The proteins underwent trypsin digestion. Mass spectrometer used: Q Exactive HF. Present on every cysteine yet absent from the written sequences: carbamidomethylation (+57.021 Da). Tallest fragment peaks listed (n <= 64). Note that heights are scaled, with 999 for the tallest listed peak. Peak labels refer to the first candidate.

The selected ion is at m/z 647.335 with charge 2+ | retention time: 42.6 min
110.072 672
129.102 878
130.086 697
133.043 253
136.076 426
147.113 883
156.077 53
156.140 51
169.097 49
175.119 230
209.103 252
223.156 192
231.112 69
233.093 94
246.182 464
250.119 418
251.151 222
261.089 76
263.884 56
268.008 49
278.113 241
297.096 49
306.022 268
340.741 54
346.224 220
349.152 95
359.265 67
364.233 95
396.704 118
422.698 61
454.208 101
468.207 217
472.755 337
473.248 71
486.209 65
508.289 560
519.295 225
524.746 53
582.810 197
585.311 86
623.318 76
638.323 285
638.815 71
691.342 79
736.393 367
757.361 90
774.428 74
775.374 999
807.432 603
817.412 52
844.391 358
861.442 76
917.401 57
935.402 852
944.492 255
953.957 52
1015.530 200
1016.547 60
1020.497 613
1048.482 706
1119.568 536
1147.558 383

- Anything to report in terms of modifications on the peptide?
  Modifications to report: none.

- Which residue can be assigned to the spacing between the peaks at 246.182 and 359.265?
  The spacing of 113.083 matches leucine or isoleucine (L/I), whose residue mass is 113.084.

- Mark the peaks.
  129.102 = y1-18; 130.086 = y1-17; 133.043 = immonium C(cam); 147.113 = y1; 246.182 = y2; 359.265 = y3; 468.207 = b8^2; 519.295 = y4; 524.746 = b9^2; 582.810 = y10^2; 585.311 = b5-18; 638.323 = precursor-18^2; 638.815 = precursor-17^2; 691.342 = y6; 757.361 = b7-18; 775.374 = b7; 861.442 = y8; 917.401 = b8-18; 935.402 = b8; 1020.497 = a9; 1048.482 = b9; 1147.558 = b10

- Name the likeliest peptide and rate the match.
  EFRGLGDCLVK (confident)